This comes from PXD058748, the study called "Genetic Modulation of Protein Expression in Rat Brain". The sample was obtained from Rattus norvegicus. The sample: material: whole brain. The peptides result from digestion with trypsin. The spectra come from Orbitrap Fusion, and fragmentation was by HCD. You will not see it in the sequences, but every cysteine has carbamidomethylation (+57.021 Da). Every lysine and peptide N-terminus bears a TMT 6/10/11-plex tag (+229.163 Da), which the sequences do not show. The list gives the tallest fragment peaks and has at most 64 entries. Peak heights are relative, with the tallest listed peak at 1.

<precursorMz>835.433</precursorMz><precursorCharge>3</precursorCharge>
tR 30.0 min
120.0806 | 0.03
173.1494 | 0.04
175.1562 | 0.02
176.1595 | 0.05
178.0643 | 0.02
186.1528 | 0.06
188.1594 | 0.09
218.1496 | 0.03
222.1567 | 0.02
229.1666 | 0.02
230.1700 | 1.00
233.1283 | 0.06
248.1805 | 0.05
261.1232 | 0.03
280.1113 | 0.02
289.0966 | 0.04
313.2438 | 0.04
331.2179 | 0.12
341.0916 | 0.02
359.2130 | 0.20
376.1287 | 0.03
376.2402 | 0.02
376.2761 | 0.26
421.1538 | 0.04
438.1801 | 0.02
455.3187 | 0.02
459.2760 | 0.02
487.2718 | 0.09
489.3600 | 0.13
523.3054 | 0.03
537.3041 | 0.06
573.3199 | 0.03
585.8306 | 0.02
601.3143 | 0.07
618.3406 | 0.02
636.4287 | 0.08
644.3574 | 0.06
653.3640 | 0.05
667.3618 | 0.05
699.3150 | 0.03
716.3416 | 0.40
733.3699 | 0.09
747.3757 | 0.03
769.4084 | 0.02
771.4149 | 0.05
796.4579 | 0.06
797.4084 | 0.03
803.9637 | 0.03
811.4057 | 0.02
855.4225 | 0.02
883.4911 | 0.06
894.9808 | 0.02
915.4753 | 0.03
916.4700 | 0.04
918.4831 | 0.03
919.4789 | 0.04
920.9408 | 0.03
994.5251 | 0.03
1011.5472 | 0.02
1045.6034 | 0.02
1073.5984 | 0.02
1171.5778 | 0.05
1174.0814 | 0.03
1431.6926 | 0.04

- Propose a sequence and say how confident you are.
  1. EQNDKPYCQSCFLK (confidence 0.99)

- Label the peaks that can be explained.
  376.2761	y1
489.3600	y2
636.4287	y3
796.4579	y4
883.4911	y5
1011.5472	y6
1171.5778	y7
1431.6926	y9
894.9808	y10²⁺
359.2130	b1
487.2718	b2
601.3143	b3
716.3416	b4
1073.5984	b5
537.3041	b5²⁺
585.8306	b6²⁺
667.3618	b7²⁺
747.3757	b8²⁺
811.4057	b9²⁺
994.5251	y6-NH3
699.3150	b4-NH3
331.2179	a1
459.2760	a2
573.3199	a3
1045.6034	a5
233.1283	internal PY-CO
261.1232	internal PY
289.0966	internal CQ
376.1287	internal CQS
421.1538	internal PYC
455.3187	internal KP
120.0806	imm F
230.1700	cleaved tag

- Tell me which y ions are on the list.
  y1, y2, y3, y4, y5, y6, y7, y9 and y10.

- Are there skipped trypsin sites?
  No, none.